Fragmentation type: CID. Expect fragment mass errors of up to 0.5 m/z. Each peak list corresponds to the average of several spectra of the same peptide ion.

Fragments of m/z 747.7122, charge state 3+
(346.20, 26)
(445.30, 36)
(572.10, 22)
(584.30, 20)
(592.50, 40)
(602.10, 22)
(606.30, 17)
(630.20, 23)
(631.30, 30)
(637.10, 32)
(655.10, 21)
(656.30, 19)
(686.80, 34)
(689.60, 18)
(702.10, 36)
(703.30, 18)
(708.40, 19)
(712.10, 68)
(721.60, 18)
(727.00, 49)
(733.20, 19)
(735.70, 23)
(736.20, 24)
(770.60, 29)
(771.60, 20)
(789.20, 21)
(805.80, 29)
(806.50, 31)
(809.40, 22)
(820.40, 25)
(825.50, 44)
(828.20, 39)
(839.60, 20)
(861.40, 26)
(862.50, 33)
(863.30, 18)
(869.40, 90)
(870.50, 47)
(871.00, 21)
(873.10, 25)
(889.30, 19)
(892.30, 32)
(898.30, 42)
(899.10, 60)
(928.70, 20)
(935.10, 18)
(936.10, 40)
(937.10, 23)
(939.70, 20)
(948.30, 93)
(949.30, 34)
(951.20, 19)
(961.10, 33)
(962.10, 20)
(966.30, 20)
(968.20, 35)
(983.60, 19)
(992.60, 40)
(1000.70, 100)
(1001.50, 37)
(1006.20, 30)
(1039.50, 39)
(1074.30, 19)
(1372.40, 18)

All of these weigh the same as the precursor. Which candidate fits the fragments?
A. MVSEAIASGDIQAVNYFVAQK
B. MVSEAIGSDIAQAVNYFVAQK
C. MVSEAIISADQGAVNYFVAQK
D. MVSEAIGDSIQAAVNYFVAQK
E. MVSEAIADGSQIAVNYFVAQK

Answer: A
Matches (b and y ions) = 19 for A, 15 for B, 13 for C, 13 for D and 16 for E.

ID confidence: 0.99
Peaks accounted for: y3 = 346.20 | y4 = 445.30 | y5 = 592.50 | y7 = 869.40 | y8 = 968.20 | y9 = 1039.50 | y10^2 = 584.30 | y13^2 = 727.00 | y14^2 = 770.60 | y15^2 = 805.80 | y16^2 = 862.50 | y17^2 = 898.30 | y19^2 = 1006.20 | b6 = 631.30 | b7 = 702.10 | b8 = 789.20 | b11 = 1074.30 | b12^2 = 602.10 | b13^2 = 637.10 | b14^2 = 686.80 | b16^2 = 825.50 | b17^2 = 899.10 | b18^2 = 948.30 | b18-H2O^2 = 939.70 | y7 M+1 = 870.50